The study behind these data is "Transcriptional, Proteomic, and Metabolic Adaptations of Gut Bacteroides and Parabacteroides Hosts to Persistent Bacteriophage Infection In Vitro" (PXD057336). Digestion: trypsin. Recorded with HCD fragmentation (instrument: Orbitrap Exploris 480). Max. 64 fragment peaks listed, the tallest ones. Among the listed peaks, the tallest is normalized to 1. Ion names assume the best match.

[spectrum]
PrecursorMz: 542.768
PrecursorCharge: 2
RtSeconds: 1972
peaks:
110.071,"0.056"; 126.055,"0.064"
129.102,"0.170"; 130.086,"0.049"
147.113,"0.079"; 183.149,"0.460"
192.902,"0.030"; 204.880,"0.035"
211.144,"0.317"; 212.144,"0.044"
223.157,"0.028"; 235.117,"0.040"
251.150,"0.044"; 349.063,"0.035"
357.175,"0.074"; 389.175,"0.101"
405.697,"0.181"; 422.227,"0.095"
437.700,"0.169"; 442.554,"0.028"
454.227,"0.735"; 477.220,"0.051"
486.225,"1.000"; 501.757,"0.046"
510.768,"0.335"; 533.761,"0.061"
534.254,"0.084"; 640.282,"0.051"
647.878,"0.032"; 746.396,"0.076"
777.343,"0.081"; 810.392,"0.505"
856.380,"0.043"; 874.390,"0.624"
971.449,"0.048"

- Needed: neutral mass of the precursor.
  1083.521 Da, i.e. (m/z − 1.00728) × 2.

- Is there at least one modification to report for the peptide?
  Yes. Modification entry: oxidation on M6 and oxidation on M8.

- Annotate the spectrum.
  147.11 y1 +K; 640.28 y5; 777.34 y6 +H; 389.18 y6++; 874.39 y7 +P; 437.70 y7++; 971.45 y8 +P; 486.23 y8++; 211.14 b2 +LP; 129.10 y1-H2O; 130.09 y1-NH3; 357.18 y6-CH4SO++; 810.39 y7-CH4SO; 454.23 y8-CH4SO++; 183.15 a2; 510.77 precursor-CH4SO++; 533.76 precursor-H2O++; 534.25 precursor-NH3++; 235.12 int PH; 110.07 imm(H)

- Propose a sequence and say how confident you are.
  LPPHQM[Oxidation]AM[Oxidation]K
Confidence in the match: confident, 99%

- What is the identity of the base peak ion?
  m/z 486.225 is assigned as y8++, that is, the last 8 residues (PPHQMAMK), charge 2+.

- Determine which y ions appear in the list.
  y1, y5, y6, y7 and y8.

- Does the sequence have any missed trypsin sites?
  No, none.

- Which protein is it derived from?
  Protein BatD (EAJ06_12330, A0A415AG12, Bacteroides intestinalis), residues 196 to 204; the same sequence is also encoded elsewhere (other genes: 3).